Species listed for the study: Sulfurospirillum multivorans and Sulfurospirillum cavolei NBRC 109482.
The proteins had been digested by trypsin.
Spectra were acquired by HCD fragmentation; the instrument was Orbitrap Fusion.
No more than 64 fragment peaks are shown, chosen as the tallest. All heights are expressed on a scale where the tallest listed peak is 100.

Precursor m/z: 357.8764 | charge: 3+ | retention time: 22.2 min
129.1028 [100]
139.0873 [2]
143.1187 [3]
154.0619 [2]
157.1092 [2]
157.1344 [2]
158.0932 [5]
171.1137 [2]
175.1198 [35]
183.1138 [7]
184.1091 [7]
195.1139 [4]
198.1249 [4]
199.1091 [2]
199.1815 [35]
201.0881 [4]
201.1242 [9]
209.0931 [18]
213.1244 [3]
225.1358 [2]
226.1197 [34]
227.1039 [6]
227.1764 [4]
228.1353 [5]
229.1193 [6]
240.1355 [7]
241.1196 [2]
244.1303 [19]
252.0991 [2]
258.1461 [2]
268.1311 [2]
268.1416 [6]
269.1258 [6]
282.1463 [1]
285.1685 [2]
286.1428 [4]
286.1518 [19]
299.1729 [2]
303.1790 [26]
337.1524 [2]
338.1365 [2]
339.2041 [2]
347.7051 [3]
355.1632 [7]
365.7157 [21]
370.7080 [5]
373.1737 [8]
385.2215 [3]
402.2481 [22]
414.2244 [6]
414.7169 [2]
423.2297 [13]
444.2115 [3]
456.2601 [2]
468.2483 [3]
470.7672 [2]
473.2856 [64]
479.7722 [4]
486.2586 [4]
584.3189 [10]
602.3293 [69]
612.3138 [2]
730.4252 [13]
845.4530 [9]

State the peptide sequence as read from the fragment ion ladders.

Precursor neutral mass is 1070.607 Da (m/z 357.8764, charge state 3+).

The y-ion series, read from the C-terminus, with a start of 19.018 (water plus a proton):
y1 175.1198: +156.1020 = R
y2 303.1790: +128.0592 = Q
y3 402.2481: +99.0691 = V
y4 473.2856: +71.0375 = A
y5 602.3293: +129.0437 = E
y6 730.4252: +128.0959 = K
y7 845.4530: +115.0278 = D
From the last y ion up to MH+: 226.16 = maybe L/I + L/I

These singly charged ions give only part of the sequence: <gap 226.16>DKEAVQR.

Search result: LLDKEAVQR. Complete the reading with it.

LL accounts for the 226.16 gap (calc. 226.168).
Its calculated mass is 1070.608 Da, and the precursor gives 1070.607.

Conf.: 0.99
Annotation:
  143.1187 internal AV-CO
  157.1092 y1-H2O
  158.0932 y1-NH3
  171.1137 internal AV
  175.1198 y1
  199.1815 a2
  201.0881 internal EA
  201.1242 internal LD-CO
  227.1764 b2
  228.1353 internal VQ
  229.1193 internal LD
  240.1355 internal KE-H2O
  244.1303 internal DK
  258.1461 internal KE
  285.1685 y2-H2O
  286.1518 y2-NH3
  299.1729 internal AVQ
  303.1790 y2
  355.1632 internal DKE-H2O
  365.7157 y6^2+
  373.1737 internal DKE
  402.2481 y3
  414.2244 y7-H2O^2+
  414.7169 y7-NH3^2+
  423.2297 y7^2+
  444.2115 internal DKEA
  456.2601 y4-NH3
  470.7672 y8-H2O^2+
  473.2856 y4
  479.7722 y8^2+
  486.2586 internal LDKE
  584.3189 y5-H2O
  602.3293 y5
  730.4252 y6
  845.4530 y7